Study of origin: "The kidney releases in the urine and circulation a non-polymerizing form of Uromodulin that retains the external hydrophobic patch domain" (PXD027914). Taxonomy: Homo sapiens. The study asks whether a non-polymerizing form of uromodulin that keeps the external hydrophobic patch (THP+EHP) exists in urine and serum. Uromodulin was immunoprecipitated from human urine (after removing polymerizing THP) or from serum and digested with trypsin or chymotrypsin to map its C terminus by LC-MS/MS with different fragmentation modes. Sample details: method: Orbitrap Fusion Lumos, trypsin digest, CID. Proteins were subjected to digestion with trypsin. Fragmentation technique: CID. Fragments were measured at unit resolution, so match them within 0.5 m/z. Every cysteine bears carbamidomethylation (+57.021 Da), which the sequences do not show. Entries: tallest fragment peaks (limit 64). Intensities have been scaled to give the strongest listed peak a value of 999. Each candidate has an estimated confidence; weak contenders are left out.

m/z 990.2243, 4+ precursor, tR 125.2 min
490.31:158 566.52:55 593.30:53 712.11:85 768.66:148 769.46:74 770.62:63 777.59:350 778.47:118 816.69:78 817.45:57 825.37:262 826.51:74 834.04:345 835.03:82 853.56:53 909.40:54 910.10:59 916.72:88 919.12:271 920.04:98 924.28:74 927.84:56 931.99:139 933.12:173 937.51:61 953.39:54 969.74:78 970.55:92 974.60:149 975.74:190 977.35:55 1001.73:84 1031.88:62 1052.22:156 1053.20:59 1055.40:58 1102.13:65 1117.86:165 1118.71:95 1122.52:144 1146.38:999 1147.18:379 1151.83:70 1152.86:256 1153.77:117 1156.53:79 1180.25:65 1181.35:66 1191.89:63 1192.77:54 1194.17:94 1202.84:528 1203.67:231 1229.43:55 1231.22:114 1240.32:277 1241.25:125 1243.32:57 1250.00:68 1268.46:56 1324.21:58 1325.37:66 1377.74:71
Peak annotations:
  593.30 b5
  712.11 b13(2+) or y11(2+)
  777.59 b7 or b14(2+)
  834.04 b15(2+)
  919.12 b17-H2O(2+)
  927.84 b17(2+)
  1122.52 y9
  1146.38 y20(2+)
  1194.17 y21-H2O(2+)
  1202.84 y21(2+)
Best candidate: HLIQTPSGCGEQNMIGMTPTVIAVHYLDSTDQ[Deamidated]WEK 0.50 / HLIQTPSGCGEQNMIGMTPTVIAVHYLDSTDQWEK isolated at M+1 0.40
Protein match: Complement C3 (C3, Q2UVX4)
Protein's organism: Bos taurus